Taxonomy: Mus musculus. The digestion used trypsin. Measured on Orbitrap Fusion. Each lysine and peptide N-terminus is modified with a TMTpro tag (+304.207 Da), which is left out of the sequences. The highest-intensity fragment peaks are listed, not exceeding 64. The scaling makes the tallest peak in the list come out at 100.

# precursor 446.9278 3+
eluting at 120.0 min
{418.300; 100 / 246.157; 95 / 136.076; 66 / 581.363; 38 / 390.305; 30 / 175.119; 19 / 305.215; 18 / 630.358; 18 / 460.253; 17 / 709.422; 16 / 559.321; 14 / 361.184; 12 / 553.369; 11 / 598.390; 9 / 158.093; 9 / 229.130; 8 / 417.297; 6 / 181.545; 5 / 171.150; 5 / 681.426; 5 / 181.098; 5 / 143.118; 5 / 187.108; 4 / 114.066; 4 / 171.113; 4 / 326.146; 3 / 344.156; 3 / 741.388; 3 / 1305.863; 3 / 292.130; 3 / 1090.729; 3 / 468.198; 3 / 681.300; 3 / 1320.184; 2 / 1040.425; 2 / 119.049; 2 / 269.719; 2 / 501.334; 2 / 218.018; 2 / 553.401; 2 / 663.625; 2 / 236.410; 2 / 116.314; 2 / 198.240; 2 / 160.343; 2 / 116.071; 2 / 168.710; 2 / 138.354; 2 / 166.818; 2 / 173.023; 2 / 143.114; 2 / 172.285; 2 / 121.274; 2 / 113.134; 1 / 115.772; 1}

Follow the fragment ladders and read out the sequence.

The neutral mass calculated from the precursor m/z 446.9278 and charge 3+ is 1337.762 Da.

From a start of water plus a proton (19.018), the y ions read from the C-terminal end:
y1 175.119: +156.101 = R
y2 246.157: +71.038 = A
y3 361.184: +115.027 = D
y4 460.253: +99.069 = V
y5 559.321: +99.068 = V
y6 630.358: +71.037 = A
From the last y ion to the intact peptide (MH+): 708.41 = residues left unassigned

b ladder as read from the N-terminus, with a proton (1.007) as the base:
b1 418.300: +417.293 = L/I with the terminal +304.21
b2 581.363: +163.063 = Y
b3 709.422: +128.059 = Q

It matches LYQAVVDAR, which is 1337.763 Da by calculation. Telling L from I takes more than these masses.

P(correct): 99%
Ions assigned:
- b1, 418.30
- y2, 246.16
- immonium Y, 136.08
- b2, 581.36
- a1, 390.31
- y1, 175.12
- intact tag, 305.22
- y6, 630.36
- y4, 460.25
- b3, 709.42
- y5, 559.32
- y3, 361.18
- a2, 553.37
- y1-17, 158.09
- y2-17, 229.13
- a3, 681.43
- y3^2, 181.10
- AV-28 internal, 143.12
- AV internal, 171.11
- y3-17, 344.16
- y7-17, 741.39
- YQ internal, 292.13